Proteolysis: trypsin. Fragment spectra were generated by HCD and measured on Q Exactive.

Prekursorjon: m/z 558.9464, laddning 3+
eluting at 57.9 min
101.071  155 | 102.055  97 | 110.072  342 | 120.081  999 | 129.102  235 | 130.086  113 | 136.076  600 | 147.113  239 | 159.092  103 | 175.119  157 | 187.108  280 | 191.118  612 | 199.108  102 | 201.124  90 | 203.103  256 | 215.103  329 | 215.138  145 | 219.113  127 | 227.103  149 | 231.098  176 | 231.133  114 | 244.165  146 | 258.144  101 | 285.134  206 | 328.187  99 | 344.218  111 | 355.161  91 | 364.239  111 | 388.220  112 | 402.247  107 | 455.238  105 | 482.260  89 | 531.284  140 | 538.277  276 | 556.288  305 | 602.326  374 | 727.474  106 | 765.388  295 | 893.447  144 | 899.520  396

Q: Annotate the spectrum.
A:
  175.119 y1
  402.247 y3
  531.284 y4
  602.326 y5
  765.388 y6
  893.447 y7
  285.134 b2
  455.238 b4
  556.288 b5
  538.277 b5-H2O
  199.108 int(TP)
  215.138 int(LT)
  227.103 int(PE)
  355.161 int(PEQ)
  101.071 imm. Q
  102.055 imm. E
  110.072 imm. H
  120.081 imm. F
  136.076 imm. Y

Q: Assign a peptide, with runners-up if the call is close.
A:
- HFGLTPEQYAENLR (high)

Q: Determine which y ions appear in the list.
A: y1, y3, y4, y5, y6 and y7.

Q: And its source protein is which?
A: Transcription elongation factor SPT6 (Spt6, Q9W420), residues 543 to 556; it is shared, with other genes numbering 1.